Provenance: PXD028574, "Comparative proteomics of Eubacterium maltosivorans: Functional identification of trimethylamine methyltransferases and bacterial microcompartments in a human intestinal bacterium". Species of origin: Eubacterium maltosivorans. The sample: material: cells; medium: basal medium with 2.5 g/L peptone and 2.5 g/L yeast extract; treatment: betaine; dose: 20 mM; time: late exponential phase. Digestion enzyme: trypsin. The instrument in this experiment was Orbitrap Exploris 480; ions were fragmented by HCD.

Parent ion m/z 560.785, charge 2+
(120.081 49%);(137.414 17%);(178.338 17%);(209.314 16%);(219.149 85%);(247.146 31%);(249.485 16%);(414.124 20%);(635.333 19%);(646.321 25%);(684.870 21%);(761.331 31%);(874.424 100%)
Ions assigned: 646.321 -> y_5, 761.331 -> y_6, 874.424 -> y_7, 247.146 -> b_2, 219.149 -> a_2, 120.081 -> imm F
Proposed peptide: FVLDEEVNR
Conf.: 0.90
Monoisotopic mass: 1119.5560 Da
Share of listed intensity explained: 72%
Cleavages seen: 3 of 8
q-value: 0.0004
Measured neutral mass: 1119.555 Da